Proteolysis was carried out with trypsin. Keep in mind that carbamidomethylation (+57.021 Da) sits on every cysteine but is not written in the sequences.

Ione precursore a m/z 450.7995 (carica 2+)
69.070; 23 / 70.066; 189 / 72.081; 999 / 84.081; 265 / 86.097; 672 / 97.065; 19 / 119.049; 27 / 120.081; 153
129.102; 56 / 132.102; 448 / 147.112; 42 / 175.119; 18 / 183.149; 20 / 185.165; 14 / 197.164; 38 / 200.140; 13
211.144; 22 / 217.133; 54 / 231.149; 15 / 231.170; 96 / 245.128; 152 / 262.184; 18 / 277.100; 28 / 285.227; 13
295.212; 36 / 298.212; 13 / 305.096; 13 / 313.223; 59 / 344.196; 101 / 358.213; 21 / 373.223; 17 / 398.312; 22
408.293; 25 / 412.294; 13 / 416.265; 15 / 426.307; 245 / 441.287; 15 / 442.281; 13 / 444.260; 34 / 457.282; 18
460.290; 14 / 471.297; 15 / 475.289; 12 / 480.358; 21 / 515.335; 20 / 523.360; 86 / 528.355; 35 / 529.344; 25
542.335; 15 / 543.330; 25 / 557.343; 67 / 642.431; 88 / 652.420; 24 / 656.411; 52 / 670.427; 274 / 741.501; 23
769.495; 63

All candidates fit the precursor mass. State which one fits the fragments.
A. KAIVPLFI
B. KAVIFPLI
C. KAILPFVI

The answer is C.

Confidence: 0.99
What each peak is: 70.066 Imm-P; 72.081 Imm-V; 84.081 Imm-K-NH3; 86.097 Imm-L/I; 120.081 Imm-F; 132.102 y1; 183.149 int LP-CO; 200.140 b2; 211.144 int LP; 217.133 int PF-CO; 231.170 y2; 245.128 int PF; 262.184 b5^2+; 285.227 a3; 295.212 b3-H2O; 298.212 int AIL; 313.223 b3; 344.196 int PFV; 358.213 int LPF; 398.312 a4; 408.293 b4-H2O; 426.307 b4; 442.281 precursor-NH3^2+; 457.282 y4-H2O; 471.297 int ILPF; 475.289 y4; 523.360 b5; 642.431 a6; 652.420 b6-H2O; 670.427 b6; 741.501 a7; 769.495 b7